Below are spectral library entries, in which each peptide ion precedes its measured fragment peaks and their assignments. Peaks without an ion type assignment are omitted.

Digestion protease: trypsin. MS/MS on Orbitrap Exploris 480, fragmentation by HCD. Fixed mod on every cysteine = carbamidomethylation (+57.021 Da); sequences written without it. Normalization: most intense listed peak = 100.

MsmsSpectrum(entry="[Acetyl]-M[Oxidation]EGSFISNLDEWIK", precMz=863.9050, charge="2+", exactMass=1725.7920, mzs=[120.081, 129.102, 130.086, 147.113, 159.092, 162.058, 169.061, 173.129, 187.071, 190.053, 201.123, 202.083, 207.113, 228.134, 229.118, 233.165, 235.108, 242.185, 255.097, 256.093, 260.197, 261.159, 274.101, 312.117, 315.166, 319.096, 343.161, 358.105, 376.117, 399.148, 428.250, 430.192, 435.155, 445.138, 446.275, 463.149, 472.202, 544.242, 557.307, 575.318, 592.206, 610.218, 690.347, 803.428, 917.469, 987.481, 1004.504, 1100.556, 1117.588, 1264.657, 1351.684, 1391.683, 1408.721, 1519.730, 1537.756], intensities=[20, 9, 12, 20, 8, 6, 4, 10, 3, 100, 7, 4, 3, 3, 2, 4, 3, 2, 9, 16, 11, 3, 9, 4, 3, 16, 3, 3, 28, 3, 2, 3, 4, 28, 18, 13, 2, 4, 4, 14, 13, 2, 11, 8, 12, 3, 58, 2, 25, 14, 6, 2, 8, 2, 6], ann=["F immonium", "y1-H2O", "y1-NH3", "y1", "W immonium", "a1", "internal-EG-H2O", "internal-IS-CO", "internal-EG", "b1", "internal-IS", "internal-SN", "internal-SF-CO", "internal-NL", "internal-LD", "internal-FI-CO", "internal-SF", "y2-H2O", "b2-CH4SO", "internal-EGS-H2O", "y2", "internal-FI", "internal-EGS", "b3-CH4SO", "internal-ISN", "b2", "internal-NLD", "b3-H2O", "b3", "b4-CH4SO", "internal-ISNL", "internal-SNLD", "a4", "b4-H2O", "y3", "b4", "internal-NLDE", "internal-LDEW", "y4-H2O", "y4", "b5-H2O", "b5", "y5", "y6", "y7", "y8-NH3", "y8", "y9-NH3", "y9", "y10", "y11", "y12-NH3", "y12", "y13-H2O", "y13"])
Match probability: 99%

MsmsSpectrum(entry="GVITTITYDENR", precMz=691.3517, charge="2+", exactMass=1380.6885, mzs=[129.102, 129.114, 136.076, 157.097, 158.093, 175.121, 185.093, 187.144, 197.128, 203.103, 215.139, 252.172, 270.181, 272.135, 289.161, 298.177, 316.188, 353.218, 371.228, 418.206, 454.266, 472.279, 497.233, 533.233, 682.845, 696.294, 779.334, 780.321, 797.343, 892.423, 893.404, 910.426, 993.461, 1011.474, 1094.518, 1112.523, 1207.579, 1225.602], intensities=[49, 3, 29, 20, 5, 12, 10, 17, 8, 5, 31, 3, 22, 4, 16, 14, 4, 9, 11, 20, 14, 3, 4, 12, 3, 32, 2, 3, 100, 2, 2, 61, 3, 63, 6, 87, 2, 11], ann=["a2", "R immonium", "Y immonium", "b2", "y1-NH3", "y1", "internal-TT-H2O", "internal-IT-CO", "internal-IT-H2O", "internal-TT", "internal-IT", "b3-H2O", "b3", "y2-NH3", "y2", "internal-ITT-H2O", "internal-ITT", "b4-H2O", "b4", "y3", "b5-H2O", "b5", "y8-H2O^2", "y4", "prec-NH3^2", "y5", "y6-H2O", "y6-NH3", "y6", "y7-H2O", "y7-NH3", "y7", "y8-H2O", "y8", "y9-H2O", "y9", "b11", "y10"])
Match probability: 99%

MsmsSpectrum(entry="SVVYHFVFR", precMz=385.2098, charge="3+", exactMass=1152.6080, mzs=[120.081, 136.076, 158.093, 159.113, 175.119, 187.108, 247.145, 273.135, 285.136, 301.129, 305.161, 322.187, 353.195, 400.199, 421.256, 434.724, 484.263, 484.766, 568.324, 705.383, 868.450], intensities=[100, 23, 4, 81, 40, 10, 3, 4, 5, 11, 6, 3, 47, 7, 19, 11, 3, 4, 43, 24, 7], ann=["F immonium", "Y immonium", "y1-NH3", "a2", "y1", "b2", "internal-FV", "internal-YH-CO", "internal-HF", "internal-YH", "y2-NH3", "y2", "y5^2", "internal-VYH", "y3", "y6^2", "y7^2", "y7^2 13C", "y4", "y5", "y6"])
Match probability: 99%

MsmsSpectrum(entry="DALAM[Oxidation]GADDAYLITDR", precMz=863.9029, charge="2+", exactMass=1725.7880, mzs=[136.076, 157.133, 158.092, 159.077, 175.119, 185.129, 187.071, 205.064, 219.079, 256.166, 272.160, 273.119, 276.101, 282.145, 290.146, 300.155, 332.164, 353.183, 371.192, 374.168, 391.129, 391.192, 454.230, 465.163, 487.253, 490.231, 500.218, 504.278, 511.251, 518.227, 575.248, 582.287, 617.362, 646.283, 646.810, 678.807, 679.306, 761.317, 780.425, 831.902, 832.402, 851.461, 947.374, 966.488, 1081.515, 1152.552, 1191.567, 1192.549, 1209.574, 1292.610, 1338.606, 1356.610, 1363.650, 1427.651], intensities=[5, 5, 2, 16, 41, 6, 38, 7, 14, 2, 5, 2, 12, 3, 6, 56, 3, 2, 26, 3, 6, 42, 3, 2, 2, 3, 2, 26, 3, 4, 3, 3, 24, 2, 4, 2, 2, 2, 22, 7, 10, 32, 2, 27, 44, 20, 4, 3, 100, 34, 2, 23, 22, 13], ann=["Y immonium", "internal-AL-CO", "y1-NH3", "a2", "y1", "internal-AL", "b2", "internal-M[Oxidation]G", "internal-AM[Oxidation]", "internal-ALA", "a3", "y2-NH3", "internal-AM[Oxidation]G", "b3-H2O", "y2", "b3", "internal-LAM[Oxidation]", "b4-H2O", "b4", "y3-NH3", "internal-M[Oxidation]GAD", "y3", "b5-CH4SO", "internal-DDAY", "y4-NH3", "a5", "b5-H2O", "y4", "b6-CH4SO", "b5", "b6", "b7-CH4SO", "y5", "b7", "y12-CH4SO^2", "y12^2", "y12^2 13C", "b8", "y6", "prec-CH4SO^2", "prec-CH4SO^2 13C", "y7", "b10", "y8", "y9", "y10", "y11-H2O", "y11-NH3", "y11", "y12-CH4SO", "y12-H2O", "y12", "y13-CH4SO", "y13"])
Match probability: 99%